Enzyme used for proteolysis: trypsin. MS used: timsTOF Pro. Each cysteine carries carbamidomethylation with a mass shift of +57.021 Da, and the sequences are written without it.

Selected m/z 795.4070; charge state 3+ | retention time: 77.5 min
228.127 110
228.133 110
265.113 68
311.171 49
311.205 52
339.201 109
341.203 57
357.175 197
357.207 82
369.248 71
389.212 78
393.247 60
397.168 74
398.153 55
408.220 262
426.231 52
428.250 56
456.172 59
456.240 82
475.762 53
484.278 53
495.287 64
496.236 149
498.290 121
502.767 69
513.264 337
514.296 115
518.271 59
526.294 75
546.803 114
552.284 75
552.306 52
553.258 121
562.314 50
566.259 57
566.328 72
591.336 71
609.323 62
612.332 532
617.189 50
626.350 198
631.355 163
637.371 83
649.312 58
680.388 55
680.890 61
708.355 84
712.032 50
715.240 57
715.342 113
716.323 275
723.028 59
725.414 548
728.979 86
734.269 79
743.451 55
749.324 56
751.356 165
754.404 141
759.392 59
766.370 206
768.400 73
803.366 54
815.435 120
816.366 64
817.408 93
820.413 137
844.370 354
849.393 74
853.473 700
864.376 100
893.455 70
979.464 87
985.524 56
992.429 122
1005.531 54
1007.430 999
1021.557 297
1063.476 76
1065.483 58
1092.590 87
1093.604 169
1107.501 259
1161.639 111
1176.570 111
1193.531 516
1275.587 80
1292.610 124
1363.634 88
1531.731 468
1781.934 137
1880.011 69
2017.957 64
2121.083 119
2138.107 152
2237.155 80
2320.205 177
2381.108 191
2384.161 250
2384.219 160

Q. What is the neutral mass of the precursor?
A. Computed: 2383.199 Da. Method: (m/z − 1.00728) × 3.

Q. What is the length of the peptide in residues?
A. Number of residues: 21.

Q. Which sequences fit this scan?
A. VQEVGVLQPAAVSVYEYYNQK
Posterior probability: 0.99
Runners-up: none found

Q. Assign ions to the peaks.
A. 1007.430 [y7], 853.473 [b8], 725.414 [b7], 612.332 [b6], 1193.531 [y9], 1531.731 [y13], 844.370 [y6], 513.264 [b5], 1021.557 [b10], 766.370 [y13 2+], 357.175 [b3], 496.236 [b5-NH3], 1292.610 [y10], 715.342 [y5], 228.133 [b2], 339.201 [int LQP], 1363.634 [y11], 1092.590 [b11], 456.240 [b4], 1275.587 [y10-NH3], 389.212 [y3], 369.248 [int VGVL], 456.172 [int YEY], 428.250 [a4], 426.231 [int PAAVS]

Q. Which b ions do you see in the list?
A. b2, b3, b4, b5, b6, b7, b8, b10 and b11.

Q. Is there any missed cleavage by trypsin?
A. Zero.

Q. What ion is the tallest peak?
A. m/z 1007.430 is y7: the last 7 residues (YEYYNQK), charge 1+.

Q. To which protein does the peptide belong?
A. Complement C3 (c3, P98093, Oncorhynchus mykiss), residues 1442 to 1462; number of other genes with the same peptide: 2.